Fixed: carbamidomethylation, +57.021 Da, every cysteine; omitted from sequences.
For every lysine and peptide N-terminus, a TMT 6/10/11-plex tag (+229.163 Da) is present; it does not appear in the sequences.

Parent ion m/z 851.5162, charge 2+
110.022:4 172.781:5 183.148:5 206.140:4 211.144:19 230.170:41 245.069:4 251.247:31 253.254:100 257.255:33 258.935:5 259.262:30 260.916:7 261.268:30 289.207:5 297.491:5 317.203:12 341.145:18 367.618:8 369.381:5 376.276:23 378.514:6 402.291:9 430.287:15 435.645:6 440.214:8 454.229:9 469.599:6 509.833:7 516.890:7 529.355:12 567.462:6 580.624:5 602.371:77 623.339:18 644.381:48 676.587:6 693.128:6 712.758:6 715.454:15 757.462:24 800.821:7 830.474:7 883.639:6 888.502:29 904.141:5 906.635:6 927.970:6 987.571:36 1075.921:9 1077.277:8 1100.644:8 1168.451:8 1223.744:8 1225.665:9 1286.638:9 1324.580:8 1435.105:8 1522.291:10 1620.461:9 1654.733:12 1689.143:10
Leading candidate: SLVDLMVIPEK
Probability correct: 0.99
Monoisotopic mass: 1701.0152 Da
Precursor error: +1.5 ppm
Bond coverage: 9 of 10
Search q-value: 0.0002
Protein's organism: Mytilus galloprovincialis
Measured neutral mass: 1701.018 Da
Stretches of unproven order: P9-E10
Peaks accounted for: [(230.17, "intact tag"), (289.21, "a1"), (317.20, "b1"), (376.28, "y1"), (402.29, "a2"), (430.29, "b2"), (529.36, "b3"), (602.37, "y3"), (644.38, "b4"), (715.45, "y4"), (757.46, "b5"), (888.50, "b6"), (987.57, "b7")]

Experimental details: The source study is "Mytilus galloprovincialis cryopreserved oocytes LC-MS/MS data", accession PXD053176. Sample from Mytilus galloprovincialis. The study tests how two cryoprotectants, dimethyl sulfoxide and ethylene glycol, affect Mediterranean mussel oocytes, either alone with flash freezing or followed by monitored slow freezing, against seawater controls. Oocytes from four females were split into five treatments. The 20 samples were TMT-labelled and pooled, so each run holds a mix of conditions. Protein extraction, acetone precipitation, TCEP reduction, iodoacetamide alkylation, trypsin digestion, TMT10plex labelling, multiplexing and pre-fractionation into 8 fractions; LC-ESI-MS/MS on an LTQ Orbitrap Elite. The sample: material: oocytes; multiplexed conditions: seawater control, DMSO 1.5 M, ethylene glycol 1.5 M, each cryoprotectant with flash freezing or monitored slow freezing; fraction: 6. Cleavage enzyme: trypsin. Data were collected on LTQ Orbitrap Elite.